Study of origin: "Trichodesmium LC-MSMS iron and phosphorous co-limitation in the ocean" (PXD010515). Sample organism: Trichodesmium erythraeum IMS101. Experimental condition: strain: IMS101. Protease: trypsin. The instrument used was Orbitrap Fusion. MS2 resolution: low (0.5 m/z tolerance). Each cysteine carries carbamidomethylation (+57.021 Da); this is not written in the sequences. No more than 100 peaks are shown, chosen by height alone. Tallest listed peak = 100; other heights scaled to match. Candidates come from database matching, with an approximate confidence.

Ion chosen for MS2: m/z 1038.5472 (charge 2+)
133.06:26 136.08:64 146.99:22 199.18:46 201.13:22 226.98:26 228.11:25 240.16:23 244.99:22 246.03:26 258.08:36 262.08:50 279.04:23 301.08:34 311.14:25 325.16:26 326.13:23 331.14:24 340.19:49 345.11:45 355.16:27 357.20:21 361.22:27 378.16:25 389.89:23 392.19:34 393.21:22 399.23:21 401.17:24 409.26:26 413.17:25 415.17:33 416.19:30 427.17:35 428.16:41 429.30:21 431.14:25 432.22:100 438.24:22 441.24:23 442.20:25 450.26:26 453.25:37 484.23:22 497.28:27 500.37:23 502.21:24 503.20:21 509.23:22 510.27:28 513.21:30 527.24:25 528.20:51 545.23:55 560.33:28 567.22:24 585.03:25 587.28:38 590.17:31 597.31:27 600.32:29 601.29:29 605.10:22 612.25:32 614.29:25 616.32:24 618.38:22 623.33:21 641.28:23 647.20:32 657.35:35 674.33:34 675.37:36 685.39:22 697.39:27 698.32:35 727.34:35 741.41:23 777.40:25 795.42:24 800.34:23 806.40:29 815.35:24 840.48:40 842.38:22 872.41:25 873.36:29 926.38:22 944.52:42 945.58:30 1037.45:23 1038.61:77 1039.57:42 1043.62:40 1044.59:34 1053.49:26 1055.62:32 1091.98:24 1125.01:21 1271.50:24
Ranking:
- FNTAEEIDLVAEQAIATIK (confidence 0.99)
Modified residues: none
Theoretical neutral mass: 2075.0787 Da
Error: +0.6 ppm
Explained intensity: 19%
Bond coverage: 8 of 18
Protein match: Cysteine desulfurase IscS (iscS, Q10XG6)
Position in protein: 361-379
Observed mass: 2075.080 Da
Order not fixed by the main ion series: F1-N2, T3-L9, E12-Q13, A14-I15, T17-I18
Peak identities:
146.99 y1
244.99 b2-NH3
262.08 b2
345.11 b3-H2O
361.22 y3
432.22 y4
545.23 b5-H2O or y5
616.32 y6
674.33 b6-H2O
777.40 a7
873.36 y8
944.52 y9
945.58 y9 13C
1043.62 y10
1044.59 y10 13C